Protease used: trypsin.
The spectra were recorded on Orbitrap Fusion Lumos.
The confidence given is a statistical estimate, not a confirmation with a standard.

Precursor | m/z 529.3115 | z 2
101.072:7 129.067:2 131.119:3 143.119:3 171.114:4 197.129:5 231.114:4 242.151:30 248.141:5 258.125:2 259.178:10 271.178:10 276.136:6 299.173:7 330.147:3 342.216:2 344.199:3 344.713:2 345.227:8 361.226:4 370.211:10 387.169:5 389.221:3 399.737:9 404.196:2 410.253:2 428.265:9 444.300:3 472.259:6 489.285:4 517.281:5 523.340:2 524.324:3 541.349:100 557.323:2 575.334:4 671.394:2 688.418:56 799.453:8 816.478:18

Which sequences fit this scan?
1. AGLQFPVGRI - 99%

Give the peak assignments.
345.23  y3
444.30  y4
541.35  y5
271.18  y5++
688.42  y6
344.71  y6++
816.48  y7
129.07  b2
242.15  b3
370.21  b4
517.28  b5
524.32  y5-NH3
671.39  y6-NH3
799.45  y7-NH3
101.07  a2
342.22  a4
489.29  a5
143.12  int. GL-CO
171.11  int. GL
197.13  int. PV
248.14  int. QF-CO
276.14  int. QF
299.17  int. GLQ
344.20  int. FPV
389.22  int. LQF
410.25  int. PVGR
472.26  int. QFPV

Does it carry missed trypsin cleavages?
The count is 1, after R9.

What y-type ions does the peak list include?
y3, y4, y5, y6 and y7.